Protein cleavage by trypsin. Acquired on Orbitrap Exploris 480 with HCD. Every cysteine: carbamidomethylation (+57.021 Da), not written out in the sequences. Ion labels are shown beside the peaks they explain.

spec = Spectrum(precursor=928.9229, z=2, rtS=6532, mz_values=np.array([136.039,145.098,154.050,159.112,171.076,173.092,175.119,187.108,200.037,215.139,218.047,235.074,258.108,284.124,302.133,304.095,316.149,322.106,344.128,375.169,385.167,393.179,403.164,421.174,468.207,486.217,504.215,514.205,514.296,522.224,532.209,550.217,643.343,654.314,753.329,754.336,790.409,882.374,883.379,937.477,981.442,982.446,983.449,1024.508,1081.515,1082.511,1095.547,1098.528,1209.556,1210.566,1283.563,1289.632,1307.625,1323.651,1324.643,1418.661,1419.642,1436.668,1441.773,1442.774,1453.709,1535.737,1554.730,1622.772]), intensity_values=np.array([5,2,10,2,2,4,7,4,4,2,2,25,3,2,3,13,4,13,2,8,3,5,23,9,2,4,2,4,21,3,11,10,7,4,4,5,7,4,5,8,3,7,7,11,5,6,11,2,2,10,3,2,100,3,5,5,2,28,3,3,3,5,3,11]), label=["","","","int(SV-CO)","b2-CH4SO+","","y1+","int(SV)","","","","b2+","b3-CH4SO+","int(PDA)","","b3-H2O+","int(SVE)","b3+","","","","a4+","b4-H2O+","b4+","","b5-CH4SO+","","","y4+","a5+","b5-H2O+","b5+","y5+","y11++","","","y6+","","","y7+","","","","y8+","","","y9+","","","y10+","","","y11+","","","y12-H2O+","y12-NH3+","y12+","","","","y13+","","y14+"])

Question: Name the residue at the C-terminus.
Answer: That is arginine (R).

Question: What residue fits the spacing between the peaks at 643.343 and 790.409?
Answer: Spacing 147.066 -> phenylalanine (F), residue mass 147.068.

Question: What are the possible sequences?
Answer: SM(+15.99)SVEPDASFFEPLER (confidence 0.99)
Another precursor seems to contribute: TAETELEVVEGMQFDR (2+), giving b2+ 173.092, b3+ 302.133, y6+ 753.329, y7+ 882.374, y8+ 981.442, y10+ 1209.556